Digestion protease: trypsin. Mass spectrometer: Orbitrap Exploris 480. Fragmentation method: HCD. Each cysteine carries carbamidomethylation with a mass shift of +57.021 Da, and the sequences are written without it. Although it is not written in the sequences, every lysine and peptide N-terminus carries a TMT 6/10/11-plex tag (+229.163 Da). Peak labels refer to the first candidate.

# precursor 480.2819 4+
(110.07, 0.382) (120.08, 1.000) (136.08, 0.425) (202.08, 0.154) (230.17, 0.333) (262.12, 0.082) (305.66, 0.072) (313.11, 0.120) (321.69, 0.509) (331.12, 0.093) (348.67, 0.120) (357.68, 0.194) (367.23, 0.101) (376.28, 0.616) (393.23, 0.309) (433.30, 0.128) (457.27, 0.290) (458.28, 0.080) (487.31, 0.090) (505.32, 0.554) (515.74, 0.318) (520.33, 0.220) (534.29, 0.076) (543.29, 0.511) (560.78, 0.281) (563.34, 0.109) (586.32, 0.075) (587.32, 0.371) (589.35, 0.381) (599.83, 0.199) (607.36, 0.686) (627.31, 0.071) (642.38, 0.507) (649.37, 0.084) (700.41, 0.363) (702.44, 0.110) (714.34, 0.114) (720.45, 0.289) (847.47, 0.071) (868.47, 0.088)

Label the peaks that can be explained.
110.07 imm(H)
136.08 imm(Y)
230.17 intact tag
321.69 y3^2
331.12 int GDTG
376.28 y1
393.23 b1
457.27 y6^2
487.31 y2-H2O
505.32 y2
534.29 y8-H2O^2
543.29 y8^2
589.35 b3-H2O
599.83 y9^2
607.36 b3
642.38 y3
702.44 b4-H2O
720.45 b4

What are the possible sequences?
YLTIIGDTGIHEK
Est. probability: 99%

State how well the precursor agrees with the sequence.
The error is +0.4 ppm relative to the theoretical m/z of 480.2817.